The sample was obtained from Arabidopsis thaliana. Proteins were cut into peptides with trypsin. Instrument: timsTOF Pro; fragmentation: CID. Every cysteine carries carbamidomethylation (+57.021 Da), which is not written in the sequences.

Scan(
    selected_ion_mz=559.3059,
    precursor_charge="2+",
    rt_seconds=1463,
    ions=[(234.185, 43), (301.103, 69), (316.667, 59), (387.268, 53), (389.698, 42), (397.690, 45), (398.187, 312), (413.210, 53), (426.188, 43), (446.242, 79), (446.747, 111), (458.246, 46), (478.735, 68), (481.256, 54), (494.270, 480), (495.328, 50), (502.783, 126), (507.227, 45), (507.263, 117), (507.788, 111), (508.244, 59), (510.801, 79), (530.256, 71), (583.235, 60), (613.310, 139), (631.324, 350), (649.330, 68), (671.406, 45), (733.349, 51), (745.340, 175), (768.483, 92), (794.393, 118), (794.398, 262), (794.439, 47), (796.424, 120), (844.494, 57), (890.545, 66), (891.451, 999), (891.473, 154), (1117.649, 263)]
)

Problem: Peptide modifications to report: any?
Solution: No modification to report.

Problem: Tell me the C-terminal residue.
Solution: Lysine [K].

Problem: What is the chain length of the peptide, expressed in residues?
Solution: Its length is 9 residues.

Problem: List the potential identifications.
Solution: LLPYHPYSK
Confidence: 99%

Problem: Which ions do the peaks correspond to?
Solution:
- 397.690: y6^2
- 398.187: int. PYH
- 494.270: y4
- 613.310: y5-H2O
- 631.324: y5
- 745.340: int. PYHPYS
- 794.393: y6
- 891.451: y7

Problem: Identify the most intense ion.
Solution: That peak, m/z 891.451, is y7: the last 7 residues (PYHPYSK), charge 1+.

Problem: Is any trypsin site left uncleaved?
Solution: It has none.

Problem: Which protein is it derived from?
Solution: RING-type E3 ubiquitin transferase (AT9943_LOCUS12894, A0A7G2ERR4), residues 132 to 140 (other genes whose proteins hold it: 1).

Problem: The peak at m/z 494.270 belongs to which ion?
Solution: Ion y4 is the peak at m/z 494.270: the last 4 residues (PYSK), charge 1+.